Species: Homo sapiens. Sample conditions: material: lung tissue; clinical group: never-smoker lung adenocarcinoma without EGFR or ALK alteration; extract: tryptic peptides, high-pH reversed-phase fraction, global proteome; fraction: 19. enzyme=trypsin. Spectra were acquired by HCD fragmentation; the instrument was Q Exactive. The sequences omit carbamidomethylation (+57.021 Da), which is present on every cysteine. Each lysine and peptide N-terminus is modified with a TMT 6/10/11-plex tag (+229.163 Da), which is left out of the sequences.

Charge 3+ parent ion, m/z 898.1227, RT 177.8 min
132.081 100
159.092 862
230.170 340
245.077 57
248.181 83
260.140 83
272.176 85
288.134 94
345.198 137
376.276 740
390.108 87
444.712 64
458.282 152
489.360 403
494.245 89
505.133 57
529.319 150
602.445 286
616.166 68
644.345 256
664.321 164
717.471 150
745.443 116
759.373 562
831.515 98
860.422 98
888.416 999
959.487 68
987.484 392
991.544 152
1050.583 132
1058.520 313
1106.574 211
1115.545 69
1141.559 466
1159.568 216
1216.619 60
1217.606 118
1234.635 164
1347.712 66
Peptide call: DIADDEVATWIQDCNDLLK, probability 0.99
Monoisotopic mass: 2691.3467 Da | Matched intensity: 89% | Cleavages seen: 18 of 18 | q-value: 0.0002 | Protein's organism: Homo sapiens | Neutral mass: 2691.346 Da
Assignments:
* 159.09 = immonium W
* 230.17 = cleaved tag
* 245.08 = int(DE)
* 260.14 = int(TW-CO)
* 288.13 = int(TW)
* 345.20 = b1
* 376.28 = y1
* 390.11 = int(DCN)
* 458.28 = b2
* 489.36 = y2
* 505.13 = int(DCND)
* 529.32 = b3
* 602.45 = y3
* 644.35 = b4
* 717.47 = y4
* 759.37 = b5
* 831.52 = y5
* 860.42 = a6
* 888.42 = b6
* 959.49 = a7
* 987.48 = b7
* 991.54 = y6
* 1058.52 = b8
* 1106.57 = y7
* 1141.56 = b9-H2O
* 1159.57 = b9
* 1216.62 = y8-H2O
* 1217.61 = y8-NH3
* 1234.64 = y8
* 1347.71 = y9